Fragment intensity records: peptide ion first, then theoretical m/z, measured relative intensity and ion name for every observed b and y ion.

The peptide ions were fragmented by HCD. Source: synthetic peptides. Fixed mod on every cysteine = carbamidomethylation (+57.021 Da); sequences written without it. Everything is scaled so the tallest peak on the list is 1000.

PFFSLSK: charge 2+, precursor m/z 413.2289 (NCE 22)
581.329:1000 "y5+"; 728.398:777 "y6+"; 245.128:394 "b2+"; 434.261:124 "y4+"; 234.145:99 "y2+"
147.113:92 "y1+"; 392.197:65 "b3+"; 679.345:34 "b6+"; 479.229:33 "b4+"; 592.313:26 "b5+"
347.229:20 "y3+"; 364.703:17 "y6++"

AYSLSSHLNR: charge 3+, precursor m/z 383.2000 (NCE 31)
713.369:1000 "y6+"; 357.188:368 "y6++"; 626.337:292 "y5+"; 402.246:287 "y3+"; 270.156:251 "y4++"
457.246:227 "y8++"; 539.305:215 "y4+"; 313.672:160 "y5++"; 413.730:144 "y7++"; 289.162:133 "y2+"
175.119:102 "y1+"; 235.108:96 "b2+"; 826.453:83 "y7+"; 913.485:46 "y8+"; 538.778:26 "y9++"
322.140:7 "b3+"

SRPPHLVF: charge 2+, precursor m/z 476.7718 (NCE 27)
344.698:1000 "b6++"; 394.232:569 "b7++"; 288.156:493 "b5++"; 575.305:323 "b5+"; 688.389:169 "b6+"
265.155:98 "y2+"; 709.403:74 "y6+"; 166.086:65 "y1+"; 244.140:52 "b2+"; 787.457:20 "b7+"
378.239:8 "y3+"; 515.298:8 "y4+"; 438.246:7 "b4+"; 341.193:6 "b3+"; 612.350:3 "y5+"
433.256:3 "y7++"

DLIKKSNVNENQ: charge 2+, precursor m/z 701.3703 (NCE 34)
229.118:1000 "b2+"; 147.076:830 "y1+"; 261.119:497 "y2+"; 342.202:229 "b3+"; 898.536:163 "b8+"
571.314:159 "b10++"; 628.336:143 "b11++"; 1060.538:127 "y9+"; 932.443:121 "y8+"; 598.392:100 "b5+"
1012.579:90 "b9+"; 799.467:86 "b7+"; 1141.621:86 "b10+"; 685.424:73 "b6+"; 506.793:63 "b9++"
449.771:61 "b8++"; 504.205:49 "y4+"; 1173.622:43 "y10+"; 1255.664:40 "b11+"; 587.315:39 "y10++"
390.162:38 "y3+"; 470.297:34 "b4+"; 530.773:30 "y9++"; 643.857:23 "y11++"; 400.237:18 "b7++"
603.273:15 "y5+"

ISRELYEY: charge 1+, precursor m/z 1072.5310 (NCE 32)
891.457:1000 "b7+"; 357.224:360 "b3+"; 486.267:290 "b4+"; 762.414:238 "b6+"; 599.351:168 "b5+"
872.415:167 "y6+"; 959.447:117 "y7+"; 587.271:105 "y4+"; 474.187:78 "y3+"; 311.124:63 "y2+"
201.123:53 "b2+"

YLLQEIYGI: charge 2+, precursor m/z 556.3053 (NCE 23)
189.123:1000 "y2+"; 352.187:588 "y3+"; 132.102:562 "y1+"; 760.424:488 "b6+"; 647.340:280 "b5+"
980.509:232 "b8+"; 277.155:218 "b2+"

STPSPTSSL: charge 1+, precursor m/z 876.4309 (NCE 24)
688.351:1000 "y7+"; 504.266:470 "y5+"; 745.336:112 "b8+"; 658.304:74 "b7+"; 373.172:31 "b4+"
571.272:30 "b6+"; 470.225:29 "b5+"; 591.298:25 "y6+"; 286.140:15 "b3+"; 789.399:12 "y8+"
189.087:7 "b2+"

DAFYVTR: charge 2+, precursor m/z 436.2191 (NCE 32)
538.298:1000 "y4+"; 375.235:654 "y3+"; 685.367:461 "y5+"; 187.071:267 "b2+"; 175.119:151 "y1+"
334.140:83 "b3+"; 276.167:40 "y2+"; 343.187:29 "y5++"; 269.653:7 "y4++"; 756.404:7 "y6+"